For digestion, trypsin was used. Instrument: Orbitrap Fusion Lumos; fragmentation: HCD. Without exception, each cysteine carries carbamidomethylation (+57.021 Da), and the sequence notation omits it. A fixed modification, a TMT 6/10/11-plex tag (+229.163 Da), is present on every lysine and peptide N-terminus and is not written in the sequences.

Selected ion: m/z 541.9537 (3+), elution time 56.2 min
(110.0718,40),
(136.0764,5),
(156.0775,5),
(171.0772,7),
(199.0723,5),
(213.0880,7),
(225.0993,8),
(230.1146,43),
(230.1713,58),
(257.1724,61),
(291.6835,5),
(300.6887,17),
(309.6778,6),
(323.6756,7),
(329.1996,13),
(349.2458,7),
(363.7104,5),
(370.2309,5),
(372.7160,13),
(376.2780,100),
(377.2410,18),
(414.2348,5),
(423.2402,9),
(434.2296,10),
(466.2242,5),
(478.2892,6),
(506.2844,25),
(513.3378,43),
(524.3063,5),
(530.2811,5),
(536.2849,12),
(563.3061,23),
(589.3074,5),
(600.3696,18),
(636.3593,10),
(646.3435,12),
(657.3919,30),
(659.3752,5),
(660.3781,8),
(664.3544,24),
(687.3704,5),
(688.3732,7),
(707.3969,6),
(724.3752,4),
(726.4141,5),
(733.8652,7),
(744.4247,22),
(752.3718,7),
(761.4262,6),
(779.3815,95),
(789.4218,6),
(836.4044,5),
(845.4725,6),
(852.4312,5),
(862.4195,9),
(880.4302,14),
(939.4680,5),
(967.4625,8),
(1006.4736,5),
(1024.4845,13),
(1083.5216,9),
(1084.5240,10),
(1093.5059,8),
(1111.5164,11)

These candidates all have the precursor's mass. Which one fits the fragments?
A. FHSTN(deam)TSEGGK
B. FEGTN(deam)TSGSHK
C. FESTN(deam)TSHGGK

B (FEGTN(deam)TSGSHK).

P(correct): 0.99
Fragment annotation: 110.0718: imm. H | 225.0993: internal-SH | 230.1713: tag ion | 257.1724: y2++ | 291.6835: y3-H2O++ | 300.6887: y3++ | 329.1996: y4++ | 349.2458: a1 | 363.7104: y5-H2O++ | 372.7160: y5++ | 376.2780: y1 | 377.2410: b1 | 414.2348: y6-H2O++ | 423.2402: y6++ | 478.2892: a2 | 506.2844: b2 | 513.3378: y2 | 563.3061: b3 | 600.3696: y3 | 636.3593: a4 | 646.3435: b4-H2O | 657.3919: y4 | 664.3544: b4 | 726.4141: y5-H2O | 744.4247: y5 | 779.3815: b5 | 845.4725: y6 | 852.4312: a6 | 862.4195: b6-H2O | 880.4302: b6 | 939.4680: a7 | 967.4625: b7 | 1006.4736: b8-H2O | 1024.4845: b8 | 1083.5216: a9 | 1084.5240: a9 isotope | 1093.5059: b9-H2O | 1111.5164: b9